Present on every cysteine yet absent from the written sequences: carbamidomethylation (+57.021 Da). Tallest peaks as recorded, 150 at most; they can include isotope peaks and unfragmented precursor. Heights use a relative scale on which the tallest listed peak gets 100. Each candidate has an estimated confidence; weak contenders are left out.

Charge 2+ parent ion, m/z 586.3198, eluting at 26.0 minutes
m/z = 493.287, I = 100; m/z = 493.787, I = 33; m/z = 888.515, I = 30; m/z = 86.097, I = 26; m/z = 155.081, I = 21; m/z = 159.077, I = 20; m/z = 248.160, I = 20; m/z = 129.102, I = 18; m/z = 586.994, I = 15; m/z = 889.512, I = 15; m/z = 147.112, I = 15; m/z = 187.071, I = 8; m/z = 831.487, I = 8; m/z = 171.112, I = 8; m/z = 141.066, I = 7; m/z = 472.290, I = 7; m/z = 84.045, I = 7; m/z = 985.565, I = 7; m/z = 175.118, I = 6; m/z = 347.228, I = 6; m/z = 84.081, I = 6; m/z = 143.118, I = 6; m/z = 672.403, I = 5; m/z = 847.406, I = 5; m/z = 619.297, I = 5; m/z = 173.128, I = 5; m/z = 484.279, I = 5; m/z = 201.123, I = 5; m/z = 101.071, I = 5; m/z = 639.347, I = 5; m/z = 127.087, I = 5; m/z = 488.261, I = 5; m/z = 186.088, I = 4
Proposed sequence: GEPGGSINIVTK
Certainty: 0.99
Modified residues: none; Molecular formula: C50H86N14O18; Monoisotopic mass: 1170.6245 Da; Mass error: +0.5 ppm; Bonds covered: 6 of 11; From protein: TonB-dependent receptor (CCNA_01585, A0A0H3C7T0); Position in protein: 152-163
Fragment assignments:
  147.112 y1
  248.160 y2
  347.228 y3
  831.487 y8
  888.515 y9
  985.565 y10
  493.287 y10(2+)
  187.071 b2
  129.102 y1-H2O
  484.279 y10-H2O(2+)
  159.077 a2
  127.087 internal PG-CO
  155.081 internal PG
  173.128 internal SI-CO
  201.123 internal SI
  84.045 imm. E-H2O
  84.081 imm. K-NH3
  86.097 imm. L/I
  493.787 y10(2+) M+1
  889.512 y9 M+1

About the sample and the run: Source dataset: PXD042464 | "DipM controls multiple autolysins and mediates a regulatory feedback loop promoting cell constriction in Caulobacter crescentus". In terms of species, the sample is from Caulobacter vibrioides. The sample: strain: NA1000 derivative; material: cells; extract: anti-FLAG co-immunoprecipitation after formaldehyde crosslinking. Cleaved with trypsin. Fragment spectra were generated by HCD and measured on Q Exactive Plus.